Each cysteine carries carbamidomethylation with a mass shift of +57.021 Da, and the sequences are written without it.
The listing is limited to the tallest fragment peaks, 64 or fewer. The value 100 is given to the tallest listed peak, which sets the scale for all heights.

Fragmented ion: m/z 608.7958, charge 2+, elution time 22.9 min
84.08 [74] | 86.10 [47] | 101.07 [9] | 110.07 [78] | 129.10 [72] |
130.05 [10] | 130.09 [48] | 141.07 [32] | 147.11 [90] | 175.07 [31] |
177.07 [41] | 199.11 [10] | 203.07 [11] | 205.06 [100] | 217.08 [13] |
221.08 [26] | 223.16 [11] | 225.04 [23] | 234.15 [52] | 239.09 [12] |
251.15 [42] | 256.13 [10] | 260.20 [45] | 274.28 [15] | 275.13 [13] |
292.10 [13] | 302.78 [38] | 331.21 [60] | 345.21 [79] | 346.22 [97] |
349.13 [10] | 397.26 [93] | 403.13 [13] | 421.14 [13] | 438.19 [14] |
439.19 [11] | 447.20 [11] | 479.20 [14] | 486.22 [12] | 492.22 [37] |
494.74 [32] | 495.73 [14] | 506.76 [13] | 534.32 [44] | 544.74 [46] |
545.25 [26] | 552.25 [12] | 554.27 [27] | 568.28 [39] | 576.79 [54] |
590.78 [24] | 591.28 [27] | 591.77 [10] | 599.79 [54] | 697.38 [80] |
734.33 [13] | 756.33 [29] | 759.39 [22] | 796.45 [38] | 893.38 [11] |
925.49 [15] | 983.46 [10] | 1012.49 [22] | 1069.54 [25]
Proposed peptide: M[Oxidation]GSEVYHHLK [secure, 99%]
Monoisotopic mass: 1215.5706 Da; Error: +5.3 ppm; Bonds covered: 9 of 9; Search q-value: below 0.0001; Measured neutral mass: 1215.577 Da
Ions assigned: Imm-K-NH3 (84.08), Imm-L/I (86.10), Imm-H (110.07), y1-H2O (129.10), y1-NH3 (130.09), b2-CH4SO (141.07), y1 (147.11), a2 (177.07), b2 (205.06), int. SE (217.08), int. HL-CO (223.16), int. HL (251.15), y2 (260.20), int. HH (275.13), b3 (292.10), y3 (397.26), b4-H2O (403.13), b4 (421.14), b8(2+) (479.20), y8(2+) (506.76), y4 (534.32), parent-CH4SO(2+) (576.79), parent-H2O(2+) (599.79), y5 (697.38), b7-CH4SO (756.33), y6 (796.45), y7 (925.49), y9 (1069.54)

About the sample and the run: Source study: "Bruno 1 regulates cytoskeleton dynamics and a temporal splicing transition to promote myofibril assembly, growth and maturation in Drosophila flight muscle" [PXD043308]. Sample: Drosophila melanogaster. Sample details: material: flight muscle. Proteolysis: trypsin. The instrument was Q Exactive HF, and the fragmentation method was HCD.